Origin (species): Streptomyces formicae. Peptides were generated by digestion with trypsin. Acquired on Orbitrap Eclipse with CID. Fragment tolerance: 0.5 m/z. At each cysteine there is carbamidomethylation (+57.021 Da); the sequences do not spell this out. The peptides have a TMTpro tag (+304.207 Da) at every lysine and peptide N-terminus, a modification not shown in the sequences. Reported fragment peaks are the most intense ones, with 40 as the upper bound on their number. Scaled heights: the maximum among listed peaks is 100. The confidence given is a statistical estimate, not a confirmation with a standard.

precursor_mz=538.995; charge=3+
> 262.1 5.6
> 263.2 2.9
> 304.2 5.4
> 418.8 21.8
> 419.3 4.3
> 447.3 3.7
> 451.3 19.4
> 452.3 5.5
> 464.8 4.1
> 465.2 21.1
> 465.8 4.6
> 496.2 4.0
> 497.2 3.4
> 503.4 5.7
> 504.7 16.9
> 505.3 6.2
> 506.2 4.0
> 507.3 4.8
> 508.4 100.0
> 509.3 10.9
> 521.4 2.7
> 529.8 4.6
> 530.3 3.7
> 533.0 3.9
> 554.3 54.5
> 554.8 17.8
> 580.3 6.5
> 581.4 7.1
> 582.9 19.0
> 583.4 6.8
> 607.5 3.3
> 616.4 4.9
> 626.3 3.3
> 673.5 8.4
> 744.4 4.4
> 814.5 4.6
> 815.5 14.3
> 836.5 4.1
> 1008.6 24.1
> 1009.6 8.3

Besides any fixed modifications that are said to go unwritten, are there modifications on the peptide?
No modifications to list.

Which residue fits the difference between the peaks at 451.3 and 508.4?
Observed difference: 57.1. Matching residue: glycine (G). Residue mass: 57.0.

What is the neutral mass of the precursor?
The m/z less the proton mass (1.00728), all multiplied by 3, is 1613.963 Da.

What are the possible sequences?
1) VVLGYGDVGK 99%

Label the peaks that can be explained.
{"418.8": "b5^2", "447.3": "b6^2", "451.3": "y1", "452.3": "y1 iso1", "503.4": "b2", "504.7": "b7^2", "508.4": "y2", "509.3": "y2 iso1", "554.3": "b8^2", "582.9": "b9^2", "607.5": "y3", "616.4": "b3", "673.5": "b4", "836.5": "b5", "1008.6": "b7", "1009.6": "b7 iso1"}

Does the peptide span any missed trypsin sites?
Missed cleavages: none.

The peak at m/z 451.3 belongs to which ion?
The peak at m/z 451.3 comes from y1, that is, the last residue (K), charge 1+.

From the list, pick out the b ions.
b2, b3, b4, b5, b6, b7, b8 and b9.